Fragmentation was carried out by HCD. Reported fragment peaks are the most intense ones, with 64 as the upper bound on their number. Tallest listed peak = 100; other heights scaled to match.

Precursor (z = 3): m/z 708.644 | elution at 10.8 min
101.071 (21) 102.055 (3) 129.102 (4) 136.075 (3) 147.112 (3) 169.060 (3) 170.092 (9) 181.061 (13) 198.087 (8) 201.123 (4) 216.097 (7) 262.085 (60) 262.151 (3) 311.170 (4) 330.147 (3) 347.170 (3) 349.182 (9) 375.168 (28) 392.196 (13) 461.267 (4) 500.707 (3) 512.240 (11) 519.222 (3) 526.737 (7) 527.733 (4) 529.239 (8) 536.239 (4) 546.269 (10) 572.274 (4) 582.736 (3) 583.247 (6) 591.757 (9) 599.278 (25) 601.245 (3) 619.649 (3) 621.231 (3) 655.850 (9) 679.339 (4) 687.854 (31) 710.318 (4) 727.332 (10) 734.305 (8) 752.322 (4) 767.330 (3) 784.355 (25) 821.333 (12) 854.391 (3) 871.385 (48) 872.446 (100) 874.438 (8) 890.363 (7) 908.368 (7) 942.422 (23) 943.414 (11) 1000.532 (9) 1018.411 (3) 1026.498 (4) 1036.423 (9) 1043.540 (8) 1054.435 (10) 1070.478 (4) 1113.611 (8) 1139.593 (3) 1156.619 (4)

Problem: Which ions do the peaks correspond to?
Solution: 262.151 (y2), 349.182 (y3), 512.240 (y4), 599.278 (y5), 727.332 (y6), 784.355 (y7), 871.385 (y8), 942.422 (y9), 1070.478 (y10), 752.322 (b7), 1054.435 (b10), 527.733 (b10++), 591.757 (b11++), 710.318 (y6-NH3), 767.330 (y7-NH3), 526.737 (y10-H2O++), 169.060 (b2-H2O), 621.231 (b6-H2O), 734.305 (b7-H2O), 821.333 (b8-H2O), 908.368 (b9-H2O), 1036.423 (b10-H2O), 583.247 (b11-NH3++), 102.055 (a1), 198.087 (int ASG-H2O), 216.097 (int ASG), 101.071 (Q immonium), 136.075 (Y immonium)

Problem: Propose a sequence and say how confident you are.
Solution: EGEDAHLSSQQASGQSYSSR
Match confidence: secure, 99%

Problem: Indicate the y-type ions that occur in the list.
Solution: y2, y3, y4, y5, y6, y7, y8, y9 and y10.

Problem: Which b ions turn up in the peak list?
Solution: b7, b10 and b11.

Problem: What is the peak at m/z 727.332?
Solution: The signal at m/z 727.332 is annotated y6: the last 6 residues (QSYSSR), charge 1+.

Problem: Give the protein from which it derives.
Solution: Keratin, type I cytoskeletal 16 (KRT16, P08779), residues 422 to 441.